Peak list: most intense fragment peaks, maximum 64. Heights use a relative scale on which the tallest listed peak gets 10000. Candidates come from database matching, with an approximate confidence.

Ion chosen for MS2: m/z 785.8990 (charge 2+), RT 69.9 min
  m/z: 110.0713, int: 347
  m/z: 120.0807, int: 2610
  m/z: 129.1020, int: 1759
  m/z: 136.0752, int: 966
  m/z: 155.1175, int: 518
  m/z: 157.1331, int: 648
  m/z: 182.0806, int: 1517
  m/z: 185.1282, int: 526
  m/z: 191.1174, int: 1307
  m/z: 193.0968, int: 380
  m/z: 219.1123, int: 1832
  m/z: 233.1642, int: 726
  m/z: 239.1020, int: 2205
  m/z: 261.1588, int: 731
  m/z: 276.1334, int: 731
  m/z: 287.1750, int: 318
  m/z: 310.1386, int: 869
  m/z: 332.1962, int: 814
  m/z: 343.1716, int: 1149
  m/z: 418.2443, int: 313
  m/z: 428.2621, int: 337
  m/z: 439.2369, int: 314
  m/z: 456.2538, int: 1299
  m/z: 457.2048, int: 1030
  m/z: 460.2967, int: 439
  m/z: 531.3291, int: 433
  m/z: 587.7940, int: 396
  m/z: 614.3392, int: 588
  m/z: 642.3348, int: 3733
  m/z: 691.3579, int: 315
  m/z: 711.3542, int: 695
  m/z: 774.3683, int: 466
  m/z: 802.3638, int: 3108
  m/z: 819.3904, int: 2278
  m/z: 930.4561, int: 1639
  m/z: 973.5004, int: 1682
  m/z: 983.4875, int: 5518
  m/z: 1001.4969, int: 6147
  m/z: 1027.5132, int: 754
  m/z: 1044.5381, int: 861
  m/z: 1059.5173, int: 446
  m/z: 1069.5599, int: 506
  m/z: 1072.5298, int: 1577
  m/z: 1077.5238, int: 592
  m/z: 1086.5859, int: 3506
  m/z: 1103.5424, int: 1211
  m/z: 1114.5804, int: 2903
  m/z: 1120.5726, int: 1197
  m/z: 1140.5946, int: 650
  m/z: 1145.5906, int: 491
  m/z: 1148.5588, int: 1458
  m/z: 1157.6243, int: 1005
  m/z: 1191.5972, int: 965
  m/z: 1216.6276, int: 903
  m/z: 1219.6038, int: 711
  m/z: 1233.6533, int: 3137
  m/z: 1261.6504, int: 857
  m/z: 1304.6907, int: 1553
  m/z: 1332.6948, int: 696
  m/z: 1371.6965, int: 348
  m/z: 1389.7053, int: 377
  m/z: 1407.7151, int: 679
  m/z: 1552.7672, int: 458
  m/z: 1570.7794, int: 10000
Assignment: [Acetyl]-SGRLWC[Carbamidomethyl]KAIFAGY (99%)
Modifications: acetylation on the N-terminus and carbamidomethylation on C6; Chemical formula: C73H107N19O18S; Monoisotopic mass: 1569.7762 Da; Mass error: +4.6 ppm; Share of listed intensity explained: 74%; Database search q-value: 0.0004; Protein match: Large ribosomal subunit protein eL33 (Rpl35a, O55142); Taxon: Mus musculus; Neutral mass: 1569.783 Da
Annotation: [(120.0807, "immonium F"), (136.0752, "immonium Y"), (157.1331, "internal-AI-CO"), (182.0806, "y(1)"), (185.1282, "internal-AI"), (191.1174, "internal-FA-CO"), (219.1123, "internal-FA"), (233.1642, "internal-IF-CO"), (239.1020, "y(2)"), (261.1588, "internal-IF"), (276.1334, "internal-FAG"), (310.1386, "y(3)"), (332.1962, "internal-AIF"), (343.1716, "b(3)"), (428.2621, "a(4)"), (456.2538, "b(4)"), (457.2048, "y(4)"), (614.3392, "a(5)"), (642.3348, "b(5)"), (774.3683, "a(6)"), (802.3638, "b(6)"), (930.4561, "b(7)"), (973.5004, "a(8)"), (983.4875, "b(8)-H2O"), (1001.4969, "b(8)"), (1086.5859, "a(9)"), (1114.5804, "b(9)"), (1233.6533, "a(10)"), (1261.6504, "b(10)"), (1304.6907, "a(11)"), (1332.6948, "b(11)"), (1371.6965, "b(12)-H2O"), (1389.7053, "b(12)"), (1570.7794, "parent")]

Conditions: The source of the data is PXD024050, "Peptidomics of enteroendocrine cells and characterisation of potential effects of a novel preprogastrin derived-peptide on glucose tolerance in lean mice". The sample originates from Mus musculus. Protease: none. These spectra were measured on Q Exactive.